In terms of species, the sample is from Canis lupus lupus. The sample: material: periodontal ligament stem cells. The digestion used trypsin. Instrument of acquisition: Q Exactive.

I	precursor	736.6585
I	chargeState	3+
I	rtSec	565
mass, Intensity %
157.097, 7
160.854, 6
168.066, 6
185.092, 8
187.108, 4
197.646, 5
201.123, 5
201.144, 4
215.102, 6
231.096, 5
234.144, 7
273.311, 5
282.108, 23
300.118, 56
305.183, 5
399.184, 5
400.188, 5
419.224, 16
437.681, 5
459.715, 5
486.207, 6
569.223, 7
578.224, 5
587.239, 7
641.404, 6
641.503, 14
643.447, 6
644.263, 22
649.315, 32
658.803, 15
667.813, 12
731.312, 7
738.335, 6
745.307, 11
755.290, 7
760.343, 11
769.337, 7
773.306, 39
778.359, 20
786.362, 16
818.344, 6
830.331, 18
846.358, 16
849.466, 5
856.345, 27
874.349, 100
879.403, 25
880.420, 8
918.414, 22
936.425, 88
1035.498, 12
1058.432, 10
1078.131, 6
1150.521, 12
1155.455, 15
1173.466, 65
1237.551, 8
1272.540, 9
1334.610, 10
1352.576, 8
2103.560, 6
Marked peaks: {"y2 +SK": 234.144, "y3 +A": 305.183, "y4 +N": 419.224, "y6 +TE": 649.315, "y7 +E": 778.359, "y8 +T": 879.403, "y9 +G": 936.425, "y10 +V": 1035.498, "y11 +D": 1150.521, "y12 +S": 1237.551, "y13 +P": 1334.610, "y13^2+": 667.813, "b3 +ENR": 400.188, "b5 +ED": 644.263, "b6 +E": 773.306, "b7 +T": 874.349, "b7^2+": 437.681, "b8^2+ +P": 486.207, "b9 +S": 1058.432, "b10 +D": 1173.466, "b10^2+": 587.239, "b11 +V": 1272.540, "y7-18": 760.343, "y9-18": 918.414, "y9-18^2+": 459.715, "y13-18^2+": 658.803, "b6-18": 755.290, "b7-18": 856.345, "b10-18": 1155.455, "b10-18^2+": 578.224, "a6": 745.307, "a7": 846.358, "internal VG": 157.097, "internal PS": 185.092, "internal DV-28": 187.108, "internal DV": 215.102, "internal ET": 231.096, "internal PSD-18": 282.108, "internal PSD": 300.118}
Match: ENREDETPSDVGTETENASK, probability 99%
PTMs: none
Calculated mass: 2206.9462 Da
Precursor mass error: +3.4 ppm
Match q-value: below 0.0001
Observed mass: 2206.954 Da
Order not fixed by the main ion series: E1-R3, E4-D5, T15-E16, S19-K20